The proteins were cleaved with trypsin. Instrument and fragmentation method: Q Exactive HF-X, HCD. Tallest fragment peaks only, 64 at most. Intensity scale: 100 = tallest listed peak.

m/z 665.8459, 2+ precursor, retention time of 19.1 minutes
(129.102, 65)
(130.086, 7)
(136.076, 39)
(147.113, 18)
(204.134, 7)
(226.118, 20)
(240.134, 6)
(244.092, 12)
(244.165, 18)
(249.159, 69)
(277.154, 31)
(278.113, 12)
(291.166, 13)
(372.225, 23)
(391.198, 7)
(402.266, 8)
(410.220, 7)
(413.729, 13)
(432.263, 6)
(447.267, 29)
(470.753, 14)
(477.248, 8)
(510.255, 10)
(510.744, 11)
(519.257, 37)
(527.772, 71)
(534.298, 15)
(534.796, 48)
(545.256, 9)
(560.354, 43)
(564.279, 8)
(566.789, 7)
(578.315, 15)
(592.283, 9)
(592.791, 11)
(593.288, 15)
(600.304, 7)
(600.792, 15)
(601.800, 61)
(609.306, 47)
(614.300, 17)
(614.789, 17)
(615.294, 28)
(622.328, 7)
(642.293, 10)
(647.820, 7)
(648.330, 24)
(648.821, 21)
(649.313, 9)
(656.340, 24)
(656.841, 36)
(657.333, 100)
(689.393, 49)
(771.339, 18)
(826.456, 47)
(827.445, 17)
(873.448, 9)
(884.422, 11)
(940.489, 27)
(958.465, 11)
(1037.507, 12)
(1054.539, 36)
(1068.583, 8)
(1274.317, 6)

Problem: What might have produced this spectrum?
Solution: LYNNHEIRSGK
Estimated confidence: high, 99%

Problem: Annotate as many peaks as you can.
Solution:
| m/z | ion |
|---|---|
| 129.102 | y1-H2O |
| 130.086 | y1-NH3 |
| 136.076 | immonium Y |
| 147.113 | y1 |
| 204.134 | y2 |
| 249.159 | a2 |
| 277.154 | b2 |
| 278.113 | int YN |
| 291.166 | y3 |
| 391.198 | b3 |
| 413.729 | y7(2+) |
| 447.267 | y4 |
| 470.753 | y8(2+) |
| 519.257 | y9-NH3(2+) |
| 527.772 | y9(2+) |
| 560.354 | y5 |
| 564.279 | b9(2+) |
| 592.791 | b10(2+) |
| 593.288 | b10(2+) 13C |
| 600.304 | y10-H2O(2+) |
| 600.792 | y10-NH3(2+) |
| 609.306 | y10(2+) |
| 614.300 | a5 |
| 642.293 | b5 |
| 656.841 | p-H2O(2+) |
| 657.333 | p-NH3(2+) |
| 689.393 | y6 |
| 771.339 | b6 |
| 826.456 | y7 |
| 884.422 | b7 |
| 940.489 | y8 |
| 1037.507 | y9-NH3 |
| 1054.539 | y9 |

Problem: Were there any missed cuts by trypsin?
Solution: 1 left uncut: after R8.

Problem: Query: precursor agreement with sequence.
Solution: The calculated m/z comes out at 665.8468, for an error of -1.3 ppm.